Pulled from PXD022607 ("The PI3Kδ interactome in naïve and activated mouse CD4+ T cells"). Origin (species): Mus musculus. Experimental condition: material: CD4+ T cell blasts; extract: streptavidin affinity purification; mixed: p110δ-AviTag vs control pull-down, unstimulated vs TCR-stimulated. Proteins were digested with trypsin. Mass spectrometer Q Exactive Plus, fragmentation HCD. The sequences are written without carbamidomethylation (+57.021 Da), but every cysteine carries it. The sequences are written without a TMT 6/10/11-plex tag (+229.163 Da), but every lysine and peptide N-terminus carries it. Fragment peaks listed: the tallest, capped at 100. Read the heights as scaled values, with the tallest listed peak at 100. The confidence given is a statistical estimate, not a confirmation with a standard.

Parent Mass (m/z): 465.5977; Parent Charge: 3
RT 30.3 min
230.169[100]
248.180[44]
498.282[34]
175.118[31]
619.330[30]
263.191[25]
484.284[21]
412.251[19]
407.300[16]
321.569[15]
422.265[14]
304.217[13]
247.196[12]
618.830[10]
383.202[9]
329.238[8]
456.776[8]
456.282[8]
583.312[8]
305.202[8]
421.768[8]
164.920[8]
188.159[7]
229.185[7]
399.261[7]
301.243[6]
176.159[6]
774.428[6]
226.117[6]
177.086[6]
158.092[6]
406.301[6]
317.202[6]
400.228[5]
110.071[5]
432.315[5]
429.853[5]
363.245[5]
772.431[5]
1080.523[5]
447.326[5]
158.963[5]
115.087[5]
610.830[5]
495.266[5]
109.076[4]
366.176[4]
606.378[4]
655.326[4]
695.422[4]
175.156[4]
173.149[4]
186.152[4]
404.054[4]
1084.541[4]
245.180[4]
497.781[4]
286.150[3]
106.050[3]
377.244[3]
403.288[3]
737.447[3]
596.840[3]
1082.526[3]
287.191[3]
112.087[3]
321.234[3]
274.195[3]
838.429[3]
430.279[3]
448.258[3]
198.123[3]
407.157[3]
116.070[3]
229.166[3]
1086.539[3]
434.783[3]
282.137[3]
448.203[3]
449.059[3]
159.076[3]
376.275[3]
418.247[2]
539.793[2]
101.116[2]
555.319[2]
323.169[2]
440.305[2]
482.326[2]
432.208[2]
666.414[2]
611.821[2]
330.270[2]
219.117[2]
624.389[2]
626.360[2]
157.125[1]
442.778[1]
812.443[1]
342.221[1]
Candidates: no peptide assigned